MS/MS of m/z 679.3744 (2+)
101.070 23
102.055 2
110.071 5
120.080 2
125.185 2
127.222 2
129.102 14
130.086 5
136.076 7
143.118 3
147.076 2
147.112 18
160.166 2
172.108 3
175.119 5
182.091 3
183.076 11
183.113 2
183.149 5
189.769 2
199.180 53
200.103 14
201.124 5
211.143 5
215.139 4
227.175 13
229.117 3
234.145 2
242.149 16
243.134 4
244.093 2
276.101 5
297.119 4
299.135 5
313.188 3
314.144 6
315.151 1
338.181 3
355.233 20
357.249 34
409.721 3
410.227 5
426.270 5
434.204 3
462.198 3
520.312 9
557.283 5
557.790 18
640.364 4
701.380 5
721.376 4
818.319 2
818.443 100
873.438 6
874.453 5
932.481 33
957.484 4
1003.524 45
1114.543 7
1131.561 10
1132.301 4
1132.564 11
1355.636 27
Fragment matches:
Imm-Q: 101.070
y1-H2O: 129.102
y1-NH3: 130.086
Imm-Y: 136.076
y1: 147.112
int(QA-CO): 172.108
int(PI-CO): 183.149
a2: 199.180
int(QA): 200.103
int(PI): 211.143
b2: 227.175
int(IQ): 242.149
int(NPS): 299.135
int(IQA): 313.188
int(QAN): 314.144
b3: 355.233
y3: 357.249
y7^2: 409.721
b4: 426.270
int(PSNY): 462.198
y4: 520.312
y10-H2O^2: 557.283
y6: 721.376
y7: 818.443
y8: 932.481
y9: 1003.524
y10-NH3: 1114.543
y10: 1131.561
y10 M+1: 1132.564
Peptide candidates:
1) LIQANPSNYPIK [99%]
PTMs: none | Precursor error: -4.3 ppm | Intensity explained: 75% | Cleavages seen: 8 of 11 | Measured neutral mass: 1356.734 Da | Order not fixed by the main ion series: S7-N8, P10-I11

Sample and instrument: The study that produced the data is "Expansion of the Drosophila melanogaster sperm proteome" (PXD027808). The biological source of the sample is Drosophila melanogaster. The sample: strain: w1118; material: sperm from seminal vesicles; time: 7 days old; medium: cornmeal medium. The digestion used trypsin. Run on Q Exactive.